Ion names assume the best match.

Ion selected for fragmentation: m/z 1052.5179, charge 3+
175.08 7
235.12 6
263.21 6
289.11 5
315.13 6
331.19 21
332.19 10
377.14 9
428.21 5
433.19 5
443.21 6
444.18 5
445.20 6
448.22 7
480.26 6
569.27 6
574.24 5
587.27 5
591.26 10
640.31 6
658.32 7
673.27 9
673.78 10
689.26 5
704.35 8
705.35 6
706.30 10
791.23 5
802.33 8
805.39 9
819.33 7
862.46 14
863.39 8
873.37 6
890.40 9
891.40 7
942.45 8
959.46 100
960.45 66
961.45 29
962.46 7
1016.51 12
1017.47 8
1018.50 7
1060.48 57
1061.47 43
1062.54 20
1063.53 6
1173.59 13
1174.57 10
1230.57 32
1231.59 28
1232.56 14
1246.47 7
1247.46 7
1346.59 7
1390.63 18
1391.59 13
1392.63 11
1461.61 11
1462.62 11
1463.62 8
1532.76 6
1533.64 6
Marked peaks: 959.46 = y9 | 960.45 = y9 13C | 1060.48 = y10 | 1230.57 = y12 | 1231.59 = y12 13C | 331.19 = y3 | 1390.63 = y13 | 862.46 = y8 | 1391.59 = y13 13C | 1173.59 = y11 | 1016.51 = b10-H2O | 1461.61 = y14 | 1462.62 = y14 13C | 706.30 = b6 | 591.26 = y5 | 1174.57 = y11 13C | 377.14 = b3 | 890.40 = b8 | 805.39 = y7 | 863.39 = y8 13C | 704.35 = y6 | 1017.47 = b10-H2O 13C | 942.45 = y9-NH3 | 802.33 = b7-NH3 | 175.08 = y1 | 1346.59 = b13-NH3 | 448.22 = b4 | 1246.47 = b12-H2O | 819.33 = b7 | 1533.64 = y15 13C | 443.21 = y4-NH3 | 873.37 = b8-NH3 | 1532.76 = y15 | 480.26 = y9^2+ | 263.21 = b2 | 235.12 = a2 | 587.27 = y11^2+ | 689.26 = b6-NH3 | 289.11 = b5^2+ | 574.24 = y5-NH3
Plausible peptides:
1. VYNAEELASGETVLFAAC[+57.0215]GITPGTLMEGVR	very strong, 99%
Mods: carbamidomethylation on C18
Mass error: +0.1 ppm
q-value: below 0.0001
Protein's organism: Trichodesmium erythraeum
Residues the ladder does not order: V1-Y2, S9-F15, M26-E27, G28-V29

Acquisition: Biological source: Trichodesmium erythraeum IMS101. Sample conditions: strain: IMS101. Proteins were cut into peptides with trypsin. Recorded on Orbitrap Fusion. Fragment tolerance: 0.5 m/z.